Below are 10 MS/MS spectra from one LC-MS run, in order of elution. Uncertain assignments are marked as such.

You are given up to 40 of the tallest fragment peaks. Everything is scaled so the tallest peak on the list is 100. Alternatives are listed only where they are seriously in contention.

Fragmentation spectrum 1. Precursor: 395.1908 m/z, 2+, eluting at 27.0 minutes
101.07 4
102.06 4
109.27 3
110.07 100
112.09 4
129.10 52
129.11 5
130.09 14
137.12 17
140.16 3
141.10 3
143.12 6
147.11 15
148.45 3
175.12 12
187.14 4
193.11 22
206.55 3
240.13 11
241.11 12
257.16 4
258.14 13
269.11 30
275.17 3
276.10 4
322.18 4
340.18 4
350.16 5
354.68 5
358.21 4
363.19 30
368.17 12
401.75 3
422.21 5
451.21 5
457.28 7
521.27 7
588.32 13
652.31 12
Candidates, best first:
1) HMVM(+15.99)QK (0.99)
Identified fragments:
101.07 4 Imm-Q
102.06 4 none
109.27 3 none
110.07 100 Imm-H
112.09 4 none
129.10 52 y1-H2O
129.11 5 none
130.09 14 y1-NH3
137.12 17 none
140.16 3 none
141.10 3 none
143.12 6 none
147.11 15 y1
148.45 3 none
175.12 12 none
187.14 4 none
193.11 22 none
206.55 3 none
240.13 11 none
241.11 12 a2
257.16 4 y2-H2O
258.14 13 y2-NH3
269.11 30 b2
275.17 3 y2
276.10 4 int M(+15.99)Q
322.18 4 none
340.18 4 a3
350.16 5 b3-H2O
354.68 5 none
358.21 4 y3-CH4SO
363.19 30 prec-CH4SO 2+
368.17 12 b3
401.75 3 none
422.21 5 y3
451.21 5 b4-CH4SO
457.28 7 y4-CH4SO
521.27 7 y4
588.32 13 y5-CH4SO
652.31 12 y5

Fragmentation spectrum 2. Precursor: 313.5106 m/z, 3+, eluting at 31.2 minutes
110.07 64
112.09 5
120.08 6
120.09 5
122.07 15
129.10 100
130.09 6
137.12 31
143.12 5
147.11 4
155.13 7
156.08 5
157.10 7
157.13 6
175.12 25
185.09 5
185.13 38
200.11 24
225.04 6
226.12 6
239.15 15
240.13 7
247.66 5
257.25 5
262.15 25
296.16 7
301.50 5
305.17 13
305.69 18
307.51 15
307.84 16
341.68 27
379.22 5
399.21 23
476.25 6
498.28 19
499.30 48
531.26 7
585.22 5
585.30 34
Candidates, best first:
1) QKPSVHSR (0.99)
Identified fragments:
110.07 64 Imm-H
112.09 5 Imm-R-NH3
120.08 6 none
120.09 5 none
122.07 15 none
129.10 100 none
130.09 6 none
137.12 31 none
143.12 5 none
147.11 4 none
155.13 7 none
156.08 5 none
157.10 7 int PS-CO
157.13 6 none
175.12 25 y1
185.09 5 int PS
185.13 38 none
200.11 24 y3 2+
225.04 6 none
226.12 6 none
239.15 15 b2-H2O
240.13 7 b2-NH3
247.66 5 none
257.25 5 none
262.15 25 y2
296.16 7 none
301.50 5 none
305.17 13 none
305.69 18 none
307.51 15 prec-H2O 3+
307.84 16 prec-H2O 3+ 13C
341.68 27 y6 2+
379.22 5 none
399.21 23 y3
476.25 6 none
498.28 19 y4
499.30 48 none
531.26 7 none
585.22 5 none
585.30 34 y5

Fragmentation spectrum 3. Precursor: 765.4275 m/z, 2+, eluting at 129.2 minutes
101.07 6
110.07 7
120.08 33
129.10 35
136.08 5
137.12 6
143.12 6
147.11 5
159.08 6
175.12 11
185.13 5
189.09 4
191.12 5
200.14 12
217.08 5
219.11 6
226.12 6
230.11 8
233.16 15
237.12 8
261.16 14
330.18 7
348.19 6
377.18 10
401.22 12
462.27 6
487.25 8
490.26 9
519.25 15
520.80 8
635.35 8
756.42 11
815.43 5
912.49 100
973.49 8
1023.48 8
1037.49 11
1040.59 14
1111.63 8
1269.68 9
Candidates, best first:
1) FLSAAKPAGASGLSPR (0.90)
Identified fragments:
101.07 6 none
110.07 7 none
120.08 33 Imm-F
129.10 35 none
136.08 5 none
137.12 6 none
143.12 6 none
147.11 5 none
159.08 6 int SA
175.12 11 y1
185.13 5 none
189.09 4 none
191.12 5 none
200.14 12 int AK
217.08 5 none
219.11 6 none
226.12 6 int PAG
230.11 8 int SAA
233.16 15 a2
237.12 8 none
261.16 14 b2
330.18 7 b3-H2O
348.19 6 b3
377.18 10 none
401.22 12 b4-H2O
462.27 6 a5
487.25 8 none
490.26 9 b5
519.25 15 none
520.80 8 y11 2+
635.35 8 y14 2+
756.42 11 prec-H2O 2+
815.43 5 y9
912.49 100 y10
973.49 8 none
1023.48 8 none
1037.49 11 none
1040.59 14 y11
1111.63 8 y12
1269.68 9 none

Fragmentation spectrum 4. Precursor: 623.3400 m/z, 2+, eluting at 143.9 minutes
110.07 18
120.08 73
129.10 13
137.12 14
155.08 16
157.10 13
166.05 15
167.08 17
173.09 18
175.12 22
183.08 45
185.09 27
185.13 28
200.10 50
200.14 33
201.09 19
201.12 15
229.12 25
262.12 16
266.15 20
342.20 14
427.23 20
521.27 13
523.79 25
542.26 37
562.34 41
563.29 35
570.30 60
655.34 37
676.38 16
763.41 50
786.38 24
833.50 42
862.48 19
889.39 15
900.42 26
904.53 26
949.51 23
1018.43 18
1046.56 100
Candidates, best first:
1) (+43.01)-RPVSSIHPPGR (0.90)
Identified fragments:
110.07 18 Imm-H
120.08 73 none
129.10 13 none
137.12 14 none
155.08 16 none
157.10 13 none
166.05 15 none
167.08 17 none
173.09 18 none
175.12 22 y1
183.08 45 none
185.09 27 none
185.13 28 none
200.10 50 none
200.14 33 none
201.09 19 none
201.12 15 none
229.12 25 none
262.12 16 none
266.15 20 none
342.20 14 none
427.23 20 none
521.27 13 none
523.79 25 y10 2+
542.26 37 none
562.34 41 none
563.29 35 y5
570.30 60 b5
655.34 37 none
676.38 16 y6
763.41 50 y7
786.38 24 none
833.50 42 none
862.48 19 none
889.39 15 none
900.42 26 none
904.53 26 none
949.51 23 y9
1018.43 18 none
1046.56 100 y10

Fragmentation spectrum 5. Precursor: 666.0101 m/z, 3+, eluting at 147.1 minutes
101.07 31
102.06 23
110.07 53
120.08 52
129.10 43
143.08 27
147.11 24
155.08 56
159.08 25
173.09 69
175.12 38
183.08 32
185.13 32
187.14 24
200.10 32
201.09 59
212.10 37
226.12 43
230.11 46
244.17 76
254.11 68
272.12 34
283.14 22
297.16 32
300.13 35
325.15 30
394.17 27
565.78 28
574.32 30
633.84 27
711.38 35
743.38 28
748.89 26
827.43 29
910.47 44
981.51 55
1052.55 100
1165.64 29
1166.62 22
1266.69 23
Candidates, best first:
1) Q(+0.98)AAASATQTIAAAQHAASTPK (0.99)
Identified fragments:
101.07 31 Imm-Q
102.06 23 a1
110.07 53 Imm-H
120.08 52 none
129.10 43 y1-H2O
143.08 27 int AA
147.11 24 y1
155.08 56 none
159.08 25 int AS
173.09 69 a2
175.12 38 none
183.08 32 b2-H2O
185.13 32 int IA
187.14 24 none
200.10 32 int AQ
201.09 59 b2
212.10 37 int TQ-H2O
226.12 43 none
230.11 46 int TQ
244.17 76 y2
254.11 68 b3-H2O
272.12 34 b3
283.14 22 none
297.16 32 none
300.13 35 none
325.15 30 b4-H2O
394.17 27 none
565.78 28 none
574.32 30 y6
633.84 27 y13 2+
711.38 35 y7
743.38 28 none
748.89 26 none
827.43 29 y17 2+
910.47 44 y9
981.51 55 y10
1052.55 100 y11
1165.64 29 y12
1166.62 22 none
1266.69 23 y13

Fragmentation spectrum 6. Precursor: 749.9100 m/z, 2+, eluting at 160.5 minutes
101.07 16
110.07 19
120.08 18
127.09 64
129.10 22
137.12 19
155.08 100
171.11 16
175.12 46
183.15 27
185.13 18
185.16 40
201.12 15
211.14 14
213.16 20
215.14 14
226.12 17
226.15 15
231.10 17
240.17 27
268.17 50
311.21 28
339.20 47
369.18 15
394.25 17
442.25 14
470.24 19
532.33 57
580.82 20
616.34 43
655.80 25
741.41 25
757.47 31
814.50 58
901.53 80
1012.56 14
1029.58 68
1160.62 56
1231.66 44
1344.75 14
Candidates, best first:
1) GPIAMQSGPKPLFR (0.90)
Identified fragments:
101.07 16 Imm-Q
110.07 19 none
120.08 18 Imm-F
127.09 64 a2
129.10 22 none
137.12 19 none
155.08 100 b2
171.11 16 none
175.12 46 y1
183.15 27 int PI-CO
185.13 18 int IA
185.16 40 none
201.12 15 none
211.14 14 int PI
213.16 20 none
215.14 14 none
226.12 17 none
226.15 15 int PK
231.10 17 none
240.17 27 a3
268.17 50 b3
311.21 28 a4
339.20 47 b4
369.18 15 none
394.25 17 none
442.25 14 a5
470.24 19 b5
532.33 57 y4
580.82 20 y10 2+
616.34 43 y11 2+
655.80 25 none
741.41 25 prec-NH3 2+
757.47 31 y6
814.50 58 y7
901.53 80 y8
1012.56 14 y9-NH3
1029.58 68 y9
1160.62 56 y10
1231.66 44 y11
1344.75 14 y12

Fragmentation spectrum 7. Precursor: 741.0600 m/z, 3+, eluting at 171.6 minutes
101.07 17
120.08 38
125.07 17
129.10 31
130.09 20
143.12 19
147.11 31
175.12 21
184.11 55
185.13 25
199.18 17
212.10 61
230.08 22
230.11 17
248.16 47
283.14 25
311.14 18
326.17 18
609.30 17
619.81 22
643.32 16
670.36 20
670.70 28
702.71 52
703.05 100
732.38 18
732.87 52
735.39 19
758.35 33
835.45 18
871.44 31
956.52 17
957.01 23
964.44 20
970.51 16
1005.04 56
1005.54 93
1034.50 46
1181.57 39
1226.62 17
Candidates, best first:
1) NPPNQSSNERPPSLLVIETK picked at isotope +1 (0.90)
Identified fragments:
101.07 17 Imm-Q
120.08 38 none
125.07 17 none
129.10 31 y1-H2O
130.09 20 y1-NH3
143.12 19 none
147.11 31 y1
175.12 21 none
184.11 55 a2
185.13 25 none
199.18 17 none
212.10 61 b2
230.08 22 none
230.11 17 none
248.16 47 y2
283.14 25 none
311.14 18 none
326.17 18 none
609.30 17 none
619.81 22 none
643.32 16 none
670.36 20 y18 3+
670.70 28 y18 3+ 13C
702.71 52 y19 3+
703.05 100 y19 3+ 13C
732.38 18 none
732.87 52 none
735.39 19 none
758.35 33 none
835.45 18 y15 2+
871.44 31 none
956.52 17 y17 2+
957.01 23 none
964.44 20 none
970.51 16 none
1005.04 56 y18 2+
1005.54 93 y18 2+ 13C
1034.50 46 none
1181.57 39 none
1226.62 17 none

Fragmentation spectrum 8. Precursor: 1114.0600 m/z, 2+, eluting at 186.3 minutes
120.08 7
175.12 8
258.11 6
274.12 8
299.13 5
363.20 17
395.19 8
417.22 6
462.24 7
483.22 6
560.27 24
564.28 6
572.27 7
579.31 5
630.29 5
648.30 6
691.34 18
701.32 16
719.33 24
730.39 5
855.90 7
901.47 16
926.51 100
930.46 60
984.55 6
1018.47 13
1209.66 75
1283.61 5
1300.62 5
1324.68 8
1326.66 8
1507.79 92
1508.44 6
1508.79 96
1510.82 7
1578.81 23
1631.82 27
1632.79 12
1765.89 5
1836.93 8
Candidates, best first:
1) FSGVAGEAPSNPSVPVAVSSGPGR picked at isotope +1 (0.80)
2) FSGVAGEAPSN(+0.98)PSVPVAVSSGPGR (0.10)
Identified fragments (first sequence):
120.08 7 Imm-F
175.12 8 y1
258.11 6 int AGE
274.12 8 b3-H2O
299.13 5 int PSN
363.20 17 none
395.19 8 none
417.22 6 none
462.24 7 b5
483.22 6 int PSNPS
560.27 24 y6
564.28 6 none
572.27 7 none
579.31 5 none
630.29 5 b7-H2O
648.30 6 b7
691.34 18 a8
701.32 16 b8-H2O
719.33 24 b8
730.39 5 y8
855.90 7 none
901.47 16 none
926.51 100 y10
930.46 60 none
984.55 6 none
1018.47 13 none
1209.66 75 y13
1283.61 5 b14-NH3
1300.62 5 b14
1324.68 8 none
1326.66 8 none
1507.79 92 y16
1508.44 6 none
1508.79 96 y16 13C
1510.82 7 none
1578.81 23 y17
1631.82 27 none
1632.79 12 none
1765.89 5 none
1836.93 8 none

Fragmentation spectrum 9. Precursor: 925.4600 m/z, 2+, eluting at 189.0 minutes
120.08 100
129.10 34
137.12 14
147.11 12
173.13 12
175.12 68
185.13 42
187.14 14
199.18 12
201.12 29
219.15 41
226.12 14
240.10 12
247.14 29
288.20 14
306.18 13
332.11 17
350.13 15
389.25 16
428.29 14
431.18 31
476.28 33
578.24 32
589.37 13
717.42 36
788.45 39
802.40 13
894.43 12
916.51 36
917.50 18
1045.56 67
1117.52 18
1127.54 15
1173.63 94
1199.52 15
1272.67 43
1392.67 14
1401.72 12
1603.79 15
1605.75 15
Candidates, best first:
1) VFSDEVQQ(+0.98)QAQLSTIR (0.60)
2) VFSDEVQQQ(+0.98)AQLSTIR (0.30)
Identified fragments (first sequence):
120.08 100 Imm-F
129.10 34 none
137.12 14 none
147.11 12 none
173.13 12 int LS-CO
175.12 68 y1
185.13 42 none
187.14 14 none
199.18 12 none
201.12 29 int LS
219.15 41 a2
226.12 14 none
240.10 12 none
247.14 29 b2
288.20 14 y2
306.18 13 a3
332.11 17 int SDE
350.13 15 int FSD
389.25 16 y3
428.29 14 none
431.18 31 none
476.28 33 y4
578.24 32 b5
589.37 13 y5
717.42 36 y6
788.45 39 y7
802.40 13 y14 2+
894.43 12 none
916.51 36 y8
917.50 18 none
1045.56 67 y9
1117.52 18 none
1127.54 15 none
1173.63 94 y10
1199.52 15 none
1272.67 43 none
1392.67 14 none
1401.72 12 y12
1603.79 15 y14
1605.75 15 none

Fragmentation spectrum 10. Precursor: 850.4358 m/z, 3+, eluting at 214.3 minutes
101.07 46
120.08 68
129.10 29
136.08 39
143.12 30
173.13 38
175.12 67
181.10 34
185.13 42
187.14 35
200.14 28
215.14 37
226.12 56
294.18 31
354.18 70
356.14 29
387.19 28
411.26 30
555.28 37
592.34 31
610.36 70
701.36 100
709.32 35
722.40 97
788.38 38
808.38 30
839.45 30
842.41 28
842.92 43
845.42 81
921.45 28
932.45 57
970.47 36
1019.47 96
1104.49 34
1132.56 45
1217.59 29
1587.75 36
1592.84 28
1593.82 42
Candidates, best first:
1) GAAPTLVPQQPEQ(+0.98)VLSSGSPAASEAR (0.30)
2) GAAPTLVPQ(+0.98)QPEQVLSSGSPAASEAR (0.25)
3) GAAPTLVPQQ(+0.98)PEQVLSSGSPAASEAR (0.25)
4) GAAPTLVPQQPEQVLSSGSPAASEAR picked at isotope +1 (0.10)
Identified fragments (first sequence):
101.07 46 a2
120.08 68 none
129.10 29 none
136.08 39 none
143.12 30 none
173.13 38 none
175.12 67 y1
181.10 34 none
185.13 42 none
187.14 35 none
200.14 28 none
215.14 37 none
226.12 56 none
294.18 31 none
354.18 70 int PQQ
356.14 29 int PEQ(+0.98)
387.19 28 none
411.26 30 int PTLV
555.28 37 none
592.34 31 b7-H2O
610.36 70 b7
701.36 100 y7
709.32 35 int PQQPEQ(+0.98)
722.40 97 none
788.38 38 y8
808.38 30 none
839.45 30 none
842.41 28 none
842.92 43 none
845.42 81 y9
921.45 28 none
932.45 57 y10
970.47 36 y19 2+
1019.47 96 y11
1104.49 34 none
1132.56 45 y12
1217.59 29 none
1587.75 36 none
1592.84 28 none
1593.82 42 none

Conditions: This sample is of Homo sapiens origin. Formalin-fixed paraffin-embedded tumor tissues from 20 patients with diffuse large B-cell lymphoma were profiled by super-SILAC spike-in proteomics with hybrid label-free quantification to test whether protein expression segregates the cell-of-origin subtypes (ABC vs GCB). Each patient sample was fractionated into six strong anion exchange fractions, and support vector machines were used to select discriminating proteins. Sample conditions: material: formalin-fixed paraffin-embedded tumor tissue; clinical group: diffuse large B-cell lymphoma; mixed: patient tumor and super-SILAC cell line standard; extract: tryptic peptides, strong anion exchange fractionation. Enzymatic digestion was performed using trypsin. The peptide ions were fragmented by HCD.